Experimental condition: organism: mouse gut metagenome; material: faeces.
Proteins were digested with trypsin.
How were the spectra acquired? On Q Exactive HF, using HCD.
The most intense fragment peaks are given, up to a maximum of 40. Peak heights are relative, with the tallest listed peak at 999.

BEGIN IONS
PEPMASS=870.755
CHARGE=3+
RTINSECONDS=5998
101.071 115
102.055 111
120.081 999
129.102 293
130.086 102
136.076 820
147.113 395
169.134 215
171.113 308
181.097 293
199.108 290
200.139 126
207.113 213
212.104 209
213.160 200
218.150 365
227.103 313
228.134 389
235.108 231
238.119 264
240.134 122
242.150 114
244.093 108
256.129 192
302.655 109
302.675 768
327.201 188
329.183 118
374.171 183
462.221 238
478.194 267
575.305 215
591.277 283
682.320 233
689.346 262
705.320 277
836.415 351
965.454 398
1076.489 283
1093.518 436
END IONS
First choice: YAENINPEFAGPTIQEFNLDEAK (very high, 99%)
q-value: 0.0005
Annotated peaks:
147.113,y(1)
218.150,y(2)
462.221,y(4)
575.305,y(5)
689.346,y(6)
836.415,y(7)
965.454,y(8)
1093.518,y(9)
235.108,b(2)
478.194,b(4)
591.277,b(5)
705.320,b(6)
129.102,y(1)-H2O
130.086,y(1)-NH3
200.139,y(2)-H2O
329.183,y(3)-H2O
1076.489,y(9)-NH3
207.113,a(2)
171.113,internal PT-CO
181.097,internal PT-H2O
199.108,internal PT
212.104,internal NP
227.103,internal PE
228.134,internal NI
238.119,internal GPT-H2O
242.150,internal IQ
244.093,internal EN
256.129,internal GPT
374.171,internal PEF
101.071,imm Q
102.055,imm E
120.081,imm F
136.076,imm Y